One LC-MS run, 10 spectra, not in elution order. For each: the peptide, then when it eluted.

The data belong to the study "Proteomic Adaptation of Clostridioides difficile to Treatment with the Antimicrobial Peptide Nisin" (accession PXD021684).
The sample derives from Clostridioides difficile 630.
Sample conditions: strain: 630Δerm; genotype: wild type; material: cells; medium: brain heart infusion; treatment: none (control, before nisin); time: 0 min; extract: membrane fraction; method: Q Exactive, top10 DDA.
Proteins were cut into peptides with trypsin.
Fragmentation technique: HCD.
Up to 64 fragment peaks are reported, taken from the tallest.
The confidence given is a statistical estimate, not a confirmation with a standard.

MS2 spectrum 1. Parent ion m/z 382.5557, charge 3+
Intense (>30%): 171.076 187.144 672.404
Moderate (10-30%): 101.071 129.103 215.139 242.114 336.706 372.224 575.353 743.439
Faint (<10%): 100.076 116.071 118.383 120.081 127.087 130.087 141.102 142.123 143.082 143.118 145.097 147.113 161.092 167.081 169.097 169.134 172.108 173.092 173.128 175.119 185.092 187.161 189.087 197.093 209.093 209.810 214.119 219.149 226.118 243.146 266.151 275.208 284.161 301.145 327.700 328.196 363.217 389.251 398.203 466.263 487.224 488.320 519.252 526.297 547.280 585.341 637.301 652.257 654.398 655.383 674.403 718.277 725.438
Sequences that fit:
1. TLSTAPSVNKK (prob. 99%)
Fragment matches: 129.103 y1-H2O, 130.087 y1-NH3, 141.102 internal-AP-CO, 145.097 internal-TA-CO, 147.113 y1, 161.092 internal-ST-CO, 167.081 internal-PS-H2O, 169.097 internal-AP, 171.076 internal-ST-H2O, 173.092 internal-TA, 185.092 internal-PS, 187.144 a2, 189.087 internal-ST, 214.119 internal-VN, 215.139 b2, 243.146 internal-NK, 275.208 y2, 284.161 b3-H2O, 327.700 y6-H2O²⁺, 328.196 y6-NH3²⁺, 336.706 y6²⁺, 363.217 y7-H2O²⁺, 372.224 y7²⁺, 389.251 y3, 398.203 internal-PSVN, 466.263 y9²⁺, 488.320 y4, 526.297 internal-PSVNK, 575.353 y5, 654.398 y6-H2O, 655.383 y6-NH3, 672.404 y6, 743.439 y7
tR = 7.4 min

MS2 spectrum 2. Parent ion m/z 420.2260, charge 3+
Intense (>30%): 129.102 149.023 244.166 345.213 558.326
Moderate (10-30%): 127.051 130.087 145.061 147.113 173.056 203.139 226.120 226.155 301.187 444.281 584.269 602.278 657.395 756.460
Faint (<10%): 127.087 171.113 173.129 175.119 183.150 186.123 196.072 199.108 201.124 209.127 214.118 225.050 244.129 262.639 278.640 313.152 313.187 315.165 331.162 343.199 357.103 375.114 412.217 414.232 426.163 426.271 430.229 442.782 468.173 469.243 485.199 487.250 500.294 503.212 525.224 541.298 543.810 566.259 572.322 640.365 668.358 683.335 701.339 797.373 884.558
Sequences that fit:
1. DGSDKVVNVTPK (prob. 99%)
Fragment matches: 129.102 y1-H2O, 130.087 y1-NH3, 145.061 a2, 147.113 y1, 171.113 internal-TP-CO, 173.056 b2, 173.129 internal-VT-CO, 186.123 internal-VN-CO, 199.108 internal-TP, 201.124 internal-VT, 214.118 internal-VN, 226.155 y2-H2O, 244.129 internal-DK, 244.166 y2, 313.152 internal-SDK-H2O, 313.187 internal-VVN, 315.165 internal-NVT, 331.162 internal-SDK, 343.199 internal-DKV, 345.213 y3, 357.103 b4-H2O, 375.114 b4, 412.217 internal-NVTP, 414.232 internal-VNVT, 426.271 y4-H2O, 430.229 internal-SDKV, 442.782 y8²⁺, 444.281 y4, 485.199 b5-H2O, 500.294 y9²⁺, 503.212 b5, 541.298 y5-NH3, 543.810 y10²⁺, 558.326 y5, 572.322 y11²⁺, 584.269 b6-H2O, 602.278 b6, 640.365 y6-NH3, 657.395 y6, 683.335 b7-H2O, 756.460 y7, 797.373 b8-H2O, 884.558 y8
tR = 11.6 min

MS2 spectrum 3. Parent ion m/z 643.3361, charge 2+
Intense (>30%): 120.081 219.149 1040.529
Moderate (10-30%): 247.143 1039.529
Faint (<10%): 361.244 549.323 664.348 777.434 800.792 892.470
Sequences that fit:
1. FVFDLDSTLTK (prob. 99%)
Fragment matches: 120.081 immonium F, 219.149 a2, 247.143 b2, 361.244 y3, 549.323 y5, 664.348 y6, 777.434 y7, 1039.529 y9
tR = 60.6 min

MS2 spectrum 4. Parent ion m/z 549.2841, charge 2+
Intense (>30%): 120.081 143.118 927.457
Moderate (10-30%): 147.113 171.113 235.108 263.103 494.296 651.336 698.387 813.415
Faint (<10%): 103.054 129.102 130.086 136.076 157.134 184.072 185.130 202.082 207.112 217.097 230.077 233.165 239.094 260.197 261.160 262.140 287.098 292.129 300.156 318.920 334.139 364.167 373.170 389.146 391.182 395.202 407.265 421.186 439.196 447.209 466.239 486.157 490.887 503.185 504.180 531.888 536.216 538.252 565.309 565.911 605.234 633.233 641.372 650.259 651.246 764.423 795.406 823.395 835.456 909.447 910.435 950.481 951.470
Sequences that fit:
1. GINDGFSFIK (prob. 99%)
Fragment matches: 120.081 immonium F, 129.102 y1-H2O, 130.086 y1-NH3, 143.118 a2, 147.113 y1, 171.113 b2, 202.082 internal-ND-CO, 207.112 internal-FS-CO, 217.097 internal-FS-H2O, 230.077 internal-ND, 233.165 internal-FI-CO, 235.108 internal-FS, 260.197 y2, 261.160 internal-FI, 287.098 internal-NDG, 292.129 internal-GFS, 407.265 y3, 439.196 b5-H2O, 494.296 y4, 641.372 y5, 698.387 y6, 795.406 y7-H2O, 813.415 y7, 909.447 y8-H2O, 910.435 y8-NH3, 927.457 y8
Probably mixed in: FDAIIFEDK (2+), giving 262.140 y2, 263.103 b2, 334.139 b3, 391.182 y3, 538.252 y4, 651.336 y5, 764.423 y6, 835.456 y7, 950.481 y8
tR = 49.6 min

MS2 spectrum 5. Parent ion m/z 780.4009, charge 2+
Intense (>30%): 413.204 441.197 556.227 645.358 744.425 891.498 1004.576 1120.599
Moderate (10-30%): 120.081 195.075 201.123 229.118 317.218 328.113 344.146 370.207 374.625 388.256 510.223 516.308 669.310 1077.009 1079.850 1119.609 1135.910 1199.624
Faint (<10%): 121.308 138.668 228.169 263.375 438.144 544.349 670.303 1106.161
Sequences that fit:
1. (pyro)-QTDLDLFVEQAGLK (prob. 99%)
Fragment matches: 120.081 immonium F, 195.075 b2-H2O, 201.123 internal-DL-CO, 229.118 internal-DL, 317.218 y3, 328.113 b3, 344.146 internal-DLD, 370.207 internal-QAGL, 388.256 y4, 413.204 a4, 441.197 b4, 516.308 y5, 556.227 b5, 645.358 y6, 669.310 b6, 744.425 y7, 891.498 y8, 1004.576 y9, 1119.609 y10
tR = 72.9 min

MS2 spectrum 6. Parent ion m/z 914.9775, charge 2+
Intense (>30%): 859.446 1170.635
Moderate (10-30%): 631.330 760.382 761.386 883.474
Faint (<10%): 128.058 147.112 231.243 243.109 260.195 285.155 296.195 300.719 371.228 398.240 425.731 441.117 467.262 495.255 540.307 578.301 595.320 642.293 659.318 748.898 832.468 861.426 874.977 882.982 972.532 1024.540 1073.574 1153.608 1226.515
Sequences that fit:
1. LGVGANM(ox)PTLVENQELK (prob. 99%)
Fragment matches: 147.112 y1, 243.109 internal-NQ, 260.195 y2, 285.155 internal-GVGA, 371.228 y3-H2O, 398.240 b5, 495.255 b6-NH3, 595.320 b7-CH4SO, 631.330 y5, 642.293 b7-NH3, 659.318 b7, 760.382 y6, 859.446 y7, 972.532 y8, 1073.574 y9, 1153.608 y10-NH3, 1170.635 y10
tR = 35.0 min

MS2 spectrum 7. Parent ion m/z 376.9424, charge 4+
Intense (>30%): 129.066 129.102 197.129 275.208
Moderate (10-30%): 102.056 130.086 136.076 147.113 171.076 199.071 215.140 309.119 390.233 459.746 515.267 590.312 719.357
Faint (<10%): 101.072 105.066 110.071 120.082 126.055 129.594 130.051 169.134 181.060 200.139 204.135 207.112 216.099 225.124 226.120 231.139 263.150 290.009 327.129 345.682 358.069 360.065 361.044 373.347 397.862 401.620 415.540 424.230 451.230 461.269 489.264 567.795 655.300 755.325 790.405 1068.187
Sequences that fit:
1. EIESQAKEEADKK (prob. 99%)
Fragment matches: 101.072 immonium Q, 102.056 a1, 129.102 y1-H2O, 129.594 y2-NH3²⁺, 130.086 y1-NH3, 147.113 y1, 215.140 a2, 225.124 b2-H2O, 231.139 y4²⁺, 275.208 y2, 390.233 y3, 424.230 y7²⁺, 451.230 y8-NH3²⁺, 459.746 y8²⁺, 461.269 y4, 515.267 y9-NH3²⁺, 590.312 y5, 719.357 y6
tR = 7.8 min

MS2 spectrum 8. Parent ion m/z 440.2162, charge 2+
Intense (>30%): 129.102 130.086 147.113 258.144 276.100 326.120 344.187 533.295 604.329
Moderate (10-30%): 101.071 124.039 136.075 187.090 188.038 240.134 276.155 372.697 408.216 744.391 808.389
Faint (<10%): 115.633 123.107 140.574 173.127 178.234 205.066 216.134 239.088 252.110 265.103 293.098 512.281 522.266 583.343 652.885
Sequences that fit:
1. AGM(ox)AGSIEK (prob. 99%)
Fragment matches: 101.071 a2, 129.102 y1-H2O, 130.086 y1-NH3, 147.113 y1, 205.066 internal-GM(ox), 258.144 y2-H2O, 276.100 b3, 276.155 y2, 408.216 precursor-CH4SO²⁺, 533.295 y5, 604.329 y6, 744.391 y8-CH4SO, 808.389 y8
tR = 5.5 min

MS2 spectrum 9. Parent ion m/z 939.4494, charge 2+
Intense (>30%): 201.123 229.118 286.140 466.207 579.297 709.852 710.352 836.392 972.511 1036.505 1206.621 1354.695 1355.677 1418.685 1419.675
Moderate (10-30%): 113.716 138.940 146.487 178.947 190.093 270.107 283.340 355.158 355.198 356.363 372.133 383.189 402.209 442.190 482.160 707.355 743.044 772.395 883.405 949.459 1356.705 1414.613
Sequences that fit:
1. DIGSSPDGLSIEQIGSM(ox)R (prob. 99%)
Fragment matches: 201.123 a2, 229.118 b2, 270.107 internal-PDG, 286.140 b3, 355.158 b4-H2O, 383.189 internal-PDGL, 402.209 y4-CH4SO, 442.190 b5-H2O, 466.207 y4, 579.297 y5, 707.355 y6, 709.852 y13²⁺, 710.352 y13²⁺ isotope, 772.395 y7-CH4SO, 836.392 y7, 972.511 y9-CH4SO, 1036.505 y9, 1206.621 y11, 1354.695 y13-CH4SO, 1418.685 y13
tR = 46.8 min

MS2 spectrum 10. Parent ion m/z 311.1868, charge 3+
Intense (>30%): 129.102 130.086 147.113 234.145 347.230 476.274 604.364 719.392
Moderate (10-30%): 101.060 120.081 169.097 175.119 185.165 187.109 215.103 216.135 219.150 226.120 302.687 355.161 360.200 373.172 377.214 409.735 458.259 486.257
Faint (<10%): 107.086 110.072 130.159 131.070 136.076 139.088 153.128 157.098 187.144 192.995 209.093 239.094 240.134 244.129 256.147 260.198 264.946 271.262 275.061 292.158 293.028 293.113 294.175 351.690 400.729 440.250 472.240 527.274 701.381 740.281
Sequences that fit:
1. IVDKELSK (prob. 99%)
Fragment matches: 129.102 y1-H2O, 130.086 y1-NH3, 147.113 y1, 185.165 a2, 187.109 internal-VD-CO, 215.103 internal-VD, 216.135 y2-H2O, 234.145 y2, 244.129 internal-DK, 294.175 y5-NH3²⁺, 302.687 y5²⁺, 347.230 y3, 351.690 y6-NH3²⁺, 355.161 internal-DKE-H2O, 360.200 y6²⁺, 373.172 internal-DKE, 400.729 y7-H2O²⁺, 409.735 y7²⁺, 458.259 y4-H2O, 472.240 internal-VDKE, 476.274 y4, 486.257 internal-DKEL, 604.364 y5, 701.381 y6-H2O, 719.392 y6
tR = 7.6 min